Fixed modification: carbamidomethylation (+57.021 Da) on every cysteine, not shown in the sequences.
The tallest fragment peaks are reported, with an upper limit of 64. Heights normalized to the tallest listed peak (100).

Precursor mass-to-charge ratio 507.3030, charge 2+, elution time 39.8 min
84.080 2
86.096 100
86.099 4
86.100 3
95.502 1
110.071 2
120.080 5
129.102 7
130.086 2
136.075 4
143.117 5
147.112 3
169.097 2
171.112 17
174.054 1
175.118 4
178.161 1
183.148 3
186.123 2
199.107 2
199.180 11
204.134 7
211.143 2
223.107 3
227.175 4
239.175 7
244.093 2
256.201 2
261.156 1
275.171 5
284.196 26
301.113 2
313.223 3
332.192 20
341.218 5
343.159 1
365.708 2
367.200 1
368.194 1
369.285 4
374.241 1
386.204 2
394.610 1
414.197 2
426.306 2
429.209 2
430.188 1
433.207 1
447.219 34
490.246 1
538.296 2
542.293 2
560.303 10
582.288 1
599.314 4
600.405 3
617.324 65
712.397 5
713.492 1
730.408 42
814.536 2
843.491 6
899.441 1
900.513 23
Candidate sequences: {"IGIIGLN[Deamidated]GAGK": "very strong"}
Modifications: deamidation on N7; Elemental formula: C45H80N12O14; Calculated mass: 1012.5917 Da; Precursor error: -0.2 ppm; Cleavages seen: 10 of 10; Protein: Energy-dependent translational throttle protein EttA (ettA, A0A246EX97); Position in protein: 41-51
What each peak is: K-NH3 immonium 84.080 | L/I immonium 86.096 | y1-H2O 129.102 | y1-NH3 130.086 | a2 143.117 | y1 147.112 | b2 171.112 | y2-H2O 186.123 | II-CO internal 199.180 | y2 204.134 | II internal 227.175 | N[Deamidated]GA internal 244.093 | a3 256.201 | y3 275.171 | b3 284.196 | N[Deamidated]GAG internal 301.113 | y4 332.192 | GIIG internal 341.218 | GLN[Deamidated]G internal 343.159 | y8++ 365.708 | y5-NH3 430.188 | y5 447.219 | y6 560.303 | y7 617.324 | y8 730.408 | y9 843.491 | y10 900.513

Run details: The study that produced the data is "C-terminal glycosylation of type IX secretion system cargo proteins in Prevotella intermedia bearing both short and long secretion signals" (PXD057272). Sample: Prevotella intermedia ATCC 25611 = DSM 20706. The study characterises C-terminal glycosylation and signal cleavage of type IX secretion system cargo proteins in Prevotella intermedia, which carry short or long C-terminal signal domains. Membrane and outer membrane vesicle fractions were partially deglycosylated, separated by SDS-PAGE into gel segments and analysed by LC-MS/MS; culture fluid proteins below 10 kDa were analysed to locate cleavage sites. The sample: strain: ATCC 25611; medium: brain-heart infusion and tryptic soy broth with hemin, vitamin K and cysteine; time: 24 h growth. The protein sample was treated with trypsin for digestion. Recorded on Orbitrap Fusion Lumos.